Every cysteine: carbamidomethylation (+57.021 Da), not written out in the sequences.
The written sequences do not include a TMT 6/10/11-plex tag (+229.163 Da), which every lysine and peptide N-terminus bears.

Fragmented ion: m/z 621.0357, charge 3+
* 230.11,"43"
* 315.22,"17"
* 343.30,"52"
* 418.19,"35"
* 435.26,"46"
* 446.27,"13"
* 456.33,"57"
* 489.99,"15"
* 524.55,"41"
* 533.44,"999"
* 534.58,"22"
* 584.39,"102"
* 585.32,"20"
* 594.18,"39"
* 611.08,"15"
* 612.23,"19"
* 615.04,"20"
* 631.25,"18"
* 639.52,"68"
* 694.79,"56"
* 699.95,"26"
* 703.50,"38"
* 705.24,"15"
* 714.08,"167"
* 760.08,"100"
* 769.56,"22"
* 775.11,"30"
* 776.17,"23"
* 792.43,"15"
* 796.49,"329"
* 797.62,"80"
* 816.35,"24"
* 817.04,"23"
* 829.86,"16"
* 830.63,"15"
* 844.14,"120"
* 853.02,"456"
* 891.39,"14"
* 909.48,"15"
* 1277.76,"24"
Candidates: {"LIQPDSSVKPYR": 0.99}
Error: -1.2 ppm | Cleavages seen: 6 of 11 | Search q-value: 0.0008 | Protein match: Fibrinogen beta chain (FGB, P02675) | Protein positions: 256-267 | Species: Homo sapiens | Termini: one end was not made by the enzyme
Ion assignments: y7++ = 533.44 | b5 = 796.49 | b9++ = 714.08 | b11++ = 844.14 | b3 = 584.39 | y11++ = 760.08 | b5 isotope = 797.62 | y9++ = 639.52 | b2 = 456.33 | b1 = 343.30 | y3 = 435.26 | y7-H2O++ = 524.55 | y10++ = 703.50 | y3-NH3 = 418.19 | y9 = 1277.76 | b3 isotope = 585.32 | precursor-H2O+++ = 615.04

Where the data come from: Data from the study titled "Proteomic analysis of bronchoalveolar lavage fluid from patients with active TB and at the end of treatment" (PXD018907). Derived from Homo sapiens. Sample details: material: bronchoalveolar lavage fluid supernatant; mixed groups: active TB pretreatment and end of treatment in one TMT set; extract: albumin and IgG depleted, C18 StageTip fractionated peptides; fraction: fraction 7. The digest was prepared with trypsin. Mass spectrometer: Orbitrap Fusion Lumos. Fragmentation method: CID. The fragment scans are low resolution (about ±0.5 m/z).